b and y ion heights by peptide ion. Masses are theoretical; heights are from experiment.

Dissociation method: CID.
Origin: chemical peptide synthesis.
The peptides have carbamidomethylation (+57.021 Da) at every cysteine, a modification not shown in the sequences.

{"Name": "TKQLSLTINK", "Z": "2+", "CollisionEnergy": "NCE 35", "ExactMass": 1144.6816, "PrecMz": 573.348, "ions": [[916.55, 999, "y(8)"], [788.49, 529, "y(7)"], [675.40, 360, "y(6)"], [230.15, 280, "b(2)"], [358.21, 210, "b(3)"], [475.29, 200, "y(4)"], [471.29, 170, "b(4)"], [588.37, 120, "y(5)"], [885.54, 120, "b(8)"], [671.41, 110, "b(6)"], [522.82, 90, "y(9)++"], [261.16, 80, "y(2)"], [999.58, 80, "b(9)"], [374.24, 60, "y(3)"], [558.32, 60, "b(5)"], [772.46, 40, "b(7)"], [443.27, 20, "b(8)++"], [458.78, 20, "y(8)++"]]}

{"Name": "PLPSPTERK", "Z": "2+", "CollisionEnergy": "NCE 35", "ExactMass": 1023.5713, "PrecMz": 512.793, "ions": [[407.72, 999, "y(7)++"], [814.44, 490, "y(7)"], [211.14, 100, "b(2)"], [630.36, 90, "y(5)"], [464.27, 60, "y(8)++"], [315.68, 30, "y(5)++"], [303.21, 20, "y(2)"], [717.39, 20, "y(6)"], [395.23, 10, "b(4)"], [722.37, 10, "b(7)"]]}

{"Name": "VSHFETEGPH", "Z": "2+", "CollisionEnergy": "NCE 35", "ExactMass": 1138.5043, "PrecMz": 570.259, "ions": [[477.21, 999, "y(8)++"], [520.73, 260, "y(9)++"], [816.35, 220, "y(7)"], [669.28, 140, "y(6)"], [324.17, 90, "b(3)"], [310.15, 80, "y(3)"], [492.72, 80, "b(9)++"], [540.24, 80, "y(5)"], [471.24, 60, "b(4)"], [830.37, 60, "b(7)"], [600.28, 40, "b(5)"], [887.39, 40, "b(8)"], [984.44, 30, "b(9)"], [439.19, 20, "y(4)"], [444.20, 20, "b(8)++"], [953.41, 20, "y(8)"], [253.13, 10, "y(2)"]]}

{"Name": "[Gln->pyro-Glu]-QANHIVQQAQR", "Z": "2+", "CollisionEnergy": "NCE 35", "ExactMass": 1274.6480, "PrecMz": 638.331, "ions": [[729.40, 999, "y(6)"], [630.33, 929, "y(5)"], [547.26, 569, "b(5)"], [434.18, 460, "b(4)"], [842.48, 440, "y(7)"], [502.27, 200, "y(4)"], [646.33, 160, "b(6)"], [490.28, 110, "y(8)++"], [774.39, 90, "b(7)"], [374.21, 70, "y(3)"], [902.45, 70, "b(8)"], [1101.54, 60, "b(10)"], [973.48, 50, "b(9)"], [303.18, 40, "y(2)"], [387.70, 30, "b(7)++"], [365.20, 10, "y(6)++"], [979.54, 10, "y(8)"]]}

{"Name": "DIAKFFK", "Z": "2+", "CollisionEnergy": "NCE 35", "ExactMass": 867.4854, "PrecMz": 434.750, "ions": [[640.38, 999, "y(5)"], [377.24, 380, "y(6)++"], [294.18, 220, "y(2)"], [229.12, 190, "b(2)"], [569.34, 130, "y(4)"], [428.25, 120, "b(4)"], [722.39, 120, "b(6)"], [441.25, 100, "y(3)"], [147.11, 80, "y(1)"], [320.69, 70, "y(5)++"], [300.16, 50, "b(3)"], [575.32, 40, "b(5)"], [214.63, 10, "b(4)++"]]}

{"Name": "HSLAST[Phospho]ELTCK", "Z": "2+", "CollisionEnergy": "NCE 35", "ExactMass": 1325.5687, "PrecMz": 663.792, "ions": [[1102.48, 999, "y(9)"], [225.10, 909, "b(2)"], [408.19, 909, "y(3)"], [650.32, 849, "y(5)"], [409.22, 779, "b(4)"], [989.40, 769, "y(8)"], [919.39, 599, "b(8)"], [1189.52, 589, "y(10)"], [521.28, 519, "y(4)"], [918.36, 480, "y(7)"], [307.14, 340, "y(2)"], [338.18, 300, "b(3)"], [496.25, 230, "b(5)"], [806.31, 210, "b(7)"], [1180.47, 190, "b(10)"], [831.33, 170, "y(6)"], [590.74, 140, "b(10)++"], [551.75, 130, "y(9)++"], [1020.44, 110, "b(9)"], [416.17, 100, "y(6)++"], [403.66, 80, "b(7)++"], [460.20, 80, "b(8)++"], [595.26, 80, "y(10)++"], [510.72, 60, "b(9)++"], [677.27, 60, "b(6)"], [339.14, 50, "b(6)++"], [248.63, 30, "b(5)++"], [495.20, 30, "y(8)++"]]}

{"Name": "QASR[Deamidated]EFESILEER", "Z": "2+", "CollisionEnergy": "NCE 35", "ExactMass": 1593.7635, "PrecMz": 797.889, "ions": [[546.29, 999, "y(4)"], [746.40, 799, "y(6)"], [1022.52, 789, "y(8)"], [1151.56, 629, "y(9)"], [875.45, 559, "y(7)"], [433.20, 529, "y(3)"], [304.16, 270, "y(2)"], [659.37, 250, "y(5)"], [1395.68, 130, "y(11)"], [698.34, 120, "y(11)++"], [1162.57, 90, "b(10)"], [1049.49, 70, "b(9)"], [1291.62, 70, "b(11)"], [849.37, 60, "b(7)"], [654.83, 50, "y(10)++"], [1308.64, 50, "y(10)"], [573.26, 30, "b(5)"], [720.33, 30, "b(6)"], [733.86, 30, "y(12)++"], [1420.66, 30, "b(12)"], [287.14, 20, "b(3)"], [444.22, 20, "b(4)"], [511.76, 20, "y(8)++"], [646.31, 20, "b(11)++"], [936.41, 20, "b(8)"]]}